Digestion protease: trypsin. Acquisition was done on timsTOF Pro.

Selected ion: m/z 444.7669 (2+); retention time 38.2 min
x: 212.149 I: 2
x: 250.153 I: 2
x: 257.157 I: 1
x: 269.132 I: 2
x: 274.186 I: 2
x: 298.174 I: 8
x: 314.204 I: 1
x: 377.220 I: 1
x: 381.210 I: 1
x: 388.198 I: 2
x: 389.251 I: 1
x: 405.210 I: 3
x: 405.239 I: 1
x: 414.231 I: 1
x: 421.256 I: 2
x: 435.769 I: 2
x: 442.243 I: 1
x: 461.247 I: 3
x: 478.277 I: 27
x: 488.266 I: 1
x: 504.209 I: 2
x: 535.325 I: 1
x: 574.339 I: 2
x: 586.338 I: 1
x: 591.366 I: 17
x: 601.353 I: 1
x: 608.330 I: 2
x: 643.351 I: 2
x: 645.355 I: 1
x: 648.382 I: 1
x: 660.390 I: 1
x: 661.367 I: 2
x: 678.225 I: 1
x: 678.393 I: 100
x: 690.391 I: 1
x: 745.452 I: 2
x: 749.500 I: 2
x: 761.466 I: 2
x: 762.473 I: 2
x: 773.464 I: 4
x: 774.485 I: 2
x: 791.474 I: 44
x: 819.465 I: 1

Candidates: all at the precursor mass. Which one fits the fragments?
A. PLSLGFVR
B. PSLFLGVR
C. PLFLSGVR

The peptide is PLSLGFVR (A). b and y ions matched in the spectrum: 7 for A, 4 for B and 3 for C.

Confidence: 0.99
Peaks accounted for: 257.157 = y2-NH3 | 274.186 = y2 | 298.174 = b3 | 405.210 = internal-SLGF | 421.256 = y3 | 435.769 = p-H2O(2+) | 461.247 = y4-NH3 | 478.277 = y4 | 574.339 = y5-NH3 | 591.366 = y5 | 660.390 = y6-H2O | 661.367 = y6-NH3 | 678.393 = y6 | 773.464 = y7-H2O | 791.474 = y7